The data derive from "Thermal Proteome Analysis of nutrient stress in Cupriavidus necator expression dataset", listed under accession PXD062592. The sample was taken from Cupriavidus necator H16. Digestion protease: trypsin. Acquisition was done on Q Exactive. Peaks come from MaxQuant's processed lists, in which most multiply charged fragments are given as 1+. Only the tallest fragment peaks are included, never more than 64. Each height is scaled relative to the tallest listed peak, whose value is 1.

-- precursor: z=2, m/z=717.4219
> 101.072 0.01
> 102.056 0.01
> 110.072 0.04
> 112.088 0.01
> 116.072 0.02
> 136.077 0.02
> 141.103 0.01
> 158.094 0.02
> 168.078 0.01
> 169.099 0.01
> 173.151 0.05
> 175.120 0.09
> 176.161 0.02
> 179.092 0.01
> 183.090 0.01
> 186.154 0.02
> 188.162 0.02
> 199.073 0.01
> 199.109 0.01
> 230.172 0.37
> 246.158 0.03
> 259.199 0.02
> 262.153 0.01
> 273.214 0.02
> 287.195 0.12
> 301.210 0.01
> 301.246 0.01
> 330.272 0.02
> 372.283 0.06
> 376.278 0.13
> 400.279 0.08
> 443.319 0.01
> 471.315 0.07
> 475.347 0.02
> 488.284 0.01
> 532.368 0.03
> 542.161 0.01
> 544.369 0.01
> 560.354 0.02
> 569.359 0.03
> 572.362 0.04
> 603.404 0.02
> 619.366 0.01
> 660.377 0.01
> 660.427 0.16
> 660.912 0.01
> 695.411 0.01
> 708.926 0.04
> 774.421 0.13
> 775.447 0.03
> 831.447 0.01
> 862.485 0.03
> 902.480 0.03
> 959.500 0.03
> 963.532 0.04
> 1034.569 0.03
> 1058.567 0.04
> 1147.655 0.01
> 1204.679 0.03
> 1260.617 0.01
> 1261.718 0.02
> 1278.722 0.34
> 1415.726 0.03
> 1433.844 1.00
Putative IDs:
#1 [TMT6plex]-GIATSDGAGVK[TMT6plex] - near certain
Formula: C56[13C]8H110N14[15N]2O20
Calculated mass: 1432.8291 Da
Precursor error: +0.1 ppm
Matched intensity: 70%
Bond coverage: 10 of 10
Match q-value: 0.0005
Protein: Pirin family protein (H16_A0939, Q0KD36)
Taxon: Cupriavidus necator
Assignments: y1 = 376.278; y2 = 475.347; y3 = 532.368; y4 = 603.404; y5 = 660.427; y6 = 775.447; y7 = 862.485; y8 = 963.532; y9 = 1034.569; y10 = 1147.655; b1 = 287.195; b2 = 400.279; b3 = 471.315; b4 = 572.362; b6 = 774.421; b7 = 831.447; b8 = 902.480; b9 = 959.500; b10 = 1058.567; a1 = 259.199; a2 = 372.283; a3 = 443.319; a4 = 544.369; prec = 1433.844; whole tag = 230.172